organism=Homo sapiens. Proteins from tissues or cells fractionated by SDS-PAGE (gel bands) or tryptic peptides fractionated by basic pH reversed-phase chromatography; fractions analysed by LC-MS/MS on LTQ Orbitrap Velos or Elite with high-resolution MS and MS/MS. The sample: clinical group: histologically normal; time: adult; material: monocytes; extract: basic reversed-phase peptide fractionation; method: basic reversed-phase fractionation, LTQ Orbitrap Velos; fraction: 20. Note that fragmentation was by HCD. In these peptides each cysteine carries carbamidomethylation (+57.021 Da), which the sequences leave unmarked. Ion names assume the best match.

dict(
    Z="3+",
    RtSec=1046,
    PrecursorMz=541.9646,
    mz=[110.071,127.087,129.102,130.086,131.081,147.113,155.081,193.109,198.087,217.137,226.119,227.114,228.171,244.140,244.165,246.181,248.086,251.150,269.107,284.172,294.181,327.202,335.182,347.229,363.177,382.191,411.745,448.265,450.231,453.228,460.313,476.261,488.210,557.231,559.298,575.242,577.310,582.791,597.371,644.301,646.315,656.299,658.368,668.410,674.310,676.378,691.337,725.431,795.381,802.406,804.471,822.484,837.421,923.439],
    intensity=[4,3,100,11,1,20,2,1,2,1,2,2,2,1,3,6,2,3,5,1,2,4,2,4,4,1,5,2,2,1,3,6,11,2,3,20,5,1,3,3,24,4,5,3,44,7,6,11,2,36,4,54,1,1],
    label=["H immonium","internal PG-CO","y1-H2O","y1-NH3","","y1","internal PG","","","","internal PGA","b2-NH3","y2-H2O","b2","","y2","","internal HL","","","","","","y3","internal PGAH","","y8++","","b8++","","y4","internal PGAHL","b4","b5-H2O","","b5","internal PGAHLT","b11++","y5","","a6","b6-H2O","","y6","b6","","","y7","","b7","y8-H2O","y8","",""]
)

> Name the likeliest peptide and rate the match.
SREDSVKPGAHLTVK
Confidence in the match: 99%

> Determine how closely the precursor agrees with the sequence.
The computed m/z is 541.9653; the error is therefore -1.3 ppm.